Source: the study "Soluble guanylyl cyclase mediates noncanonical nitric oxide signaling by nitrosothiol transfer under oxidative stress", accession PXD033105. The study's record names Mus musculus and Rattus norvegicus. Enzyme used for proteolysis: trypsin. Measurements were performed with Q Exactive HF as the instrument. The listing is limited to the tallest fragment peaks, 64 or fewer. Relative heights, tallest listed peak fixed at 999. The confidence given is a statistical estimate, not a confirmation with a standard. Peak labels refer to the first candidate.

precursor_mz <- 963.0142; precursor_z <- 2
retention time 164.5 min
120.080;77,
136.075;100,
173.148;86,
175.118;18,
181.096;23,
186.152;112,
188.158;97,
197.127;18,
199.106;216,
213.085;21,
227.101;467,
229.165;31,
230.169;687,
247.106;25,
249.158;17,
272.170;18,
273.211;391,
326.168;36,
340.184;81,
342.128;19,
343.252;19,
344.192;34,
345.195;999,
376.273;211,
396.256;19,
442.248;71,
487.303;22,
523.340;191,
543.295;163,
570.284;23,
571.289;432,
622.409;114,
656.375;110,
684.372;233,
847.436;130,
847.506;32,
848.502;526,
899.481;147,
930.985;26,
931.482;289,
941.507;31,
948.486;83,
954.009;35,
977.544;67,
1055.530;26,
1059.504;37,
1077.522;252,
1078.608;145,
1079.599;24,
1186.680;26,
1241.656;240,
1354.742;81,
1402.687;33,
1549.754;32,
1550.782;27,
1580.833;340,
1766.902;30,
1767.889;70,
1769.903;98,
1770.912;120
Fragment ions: 120.08 [F immonium] | 136.08 [Y immonium] | 199.11 [int. PE-CO] | 227.10 [int. PE] | 230.17 [cleaved tag] | 326.17 [int. PEV] | 340.18 [int. PEI] | 345.20 [b1] | 376.27 [y1] | 442.25 [b2] | 523.34 [y2] | 543.30 [a3] | 571.29 [b3] | 622.41 [y3] | 656.38 [a4] | 684.37 [b4] | 847.44 [b5] | 848.50 [y5] | 948.49 [b6] | 954.01 [p-H2O(2+)] | 977.54 [y6] | 1059.50 [b7-H2O] | 1077.52 [b7] | 1241.66 [y8] | 1354.74 [y9] | 1402.69 [b10] | 1549.75 [b11] | 1580.83 [y11]
Likeliest peptide: (tmt)-DPEIYTEPEVFK(tmt)
Probability: 0.99
Alternative assignments: none
Monoisotopic mass: 1924.0235 Da
Error: -5.0 ppm
Bond coverage: 10 of 11